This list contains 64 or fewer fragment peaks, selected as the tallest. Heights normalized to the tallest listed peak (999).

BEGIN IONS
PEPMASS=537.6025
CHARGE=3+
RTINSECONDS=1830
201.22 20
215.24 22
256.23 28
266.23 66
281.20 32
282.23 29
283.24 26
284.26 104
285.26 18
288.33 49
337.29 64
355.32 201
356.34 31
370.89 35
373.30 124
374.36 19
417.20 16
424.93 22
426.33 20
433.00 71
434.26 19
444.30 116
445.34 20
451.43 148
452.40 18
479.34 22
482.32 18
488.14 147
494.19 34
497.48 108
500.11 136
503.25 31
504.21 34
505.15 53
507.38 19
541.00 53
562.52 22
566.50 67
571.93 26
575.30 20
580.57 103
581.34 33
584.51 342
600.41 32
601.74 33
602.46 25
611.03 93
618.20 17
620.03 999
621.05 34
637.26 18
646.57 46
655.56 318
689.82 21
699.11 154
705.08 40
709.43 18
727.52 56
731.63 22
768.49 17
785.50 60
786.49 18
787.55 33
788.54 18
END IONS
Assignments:
- 451.43: y_1 +K[iTRAQ8plex]
- 580.57: y_2 +E
- 727.52: y_3 +F
- 497.48: y_5^2 +EH
- 541.00: y_6^2 +S
- 584.51: y_7^2 +S
- 620.03: y_8^2 +A
- 655.56: y_9^2 +A
- 699.11: y_10^2 +S
- 500.11: y_11^3 +T
- 215.24: b_2 +[Acetyl]-AT
- 373.30: b_4 +SA
- 444.30: b_5 +A
- 266.23: b_6^2 +S
- 611.03: y_8-H2O^2
- 284.26: b_3-H2O
- 374.36: b_4 iso1
- 445.34: b_5 iso1
- 452.40: y_1 iso1
Matches: {"[Acetyl]-ATSAASSEHFEK[iTRAQ8plex]": "99%"}
Mods: acetylation on the N-terminus and an iTRAQ 8-plex tag on K12; Molecular formula: C62[13C]7H107N18[15N]O25; Mass error: -2.1 ppm; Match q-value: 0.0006; Measured neutral mass: 1609.786 Da; Order taken from the database: E8-H9

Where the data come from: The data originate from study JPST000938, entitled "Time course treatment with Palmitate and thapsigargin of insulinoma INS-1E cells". The biological material was derived from Rattus rattus. Experimental condition: material: INS-1E insulinoma cells; strain: INS-1E. The protein sample was treated with trypsin for digestion. Fragmentation: CID; instrument: LTQ Orbitrap Velos. Fragments were measured at unit resolution, so match them within 0.5 m/z.